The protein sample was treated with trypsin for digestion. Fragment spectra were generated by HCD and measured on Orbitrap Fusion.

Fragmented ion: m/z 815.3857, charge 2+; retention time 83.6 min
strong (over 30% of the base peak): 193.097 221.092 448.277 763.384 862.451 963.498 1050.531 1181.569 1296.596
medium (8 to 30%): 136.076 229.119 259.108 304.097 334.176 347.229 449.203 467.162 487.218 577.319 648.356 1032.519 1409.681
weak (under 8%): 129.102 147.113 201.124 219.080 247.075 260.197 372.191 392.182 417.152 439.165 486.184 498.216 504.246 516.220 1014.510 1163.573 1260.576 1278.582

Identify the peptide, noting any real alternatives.
GYIDMSTVDAETSLK
Confidence in the match: 0.99
Lower-ranked matches: none

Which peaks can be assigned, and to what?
{"y1-H2O": 129.102, "imm Y": 136.076, "y1": 147.113, "a2": 193.097, "int TV": 201.124, "int MS": 219.080, "b2": 221.092, "int ID": 229.119, "int DM": 247.075, "y2": 260.197, "b3": 334.176, "y3": 347.229, "int YID": 392.182, "y4": 448.277, "b4": 449.203, "y5": 577.319, "y6": 648.356, "y7": 763.384, "y8": 862.451, "y9": 963.498, "y10-H2O": 1032.519, "y10": 1050.531, "y11": 1181.569, "y12-H2O": 1278.582, "y12": 1296.596, "y13": 1409.681}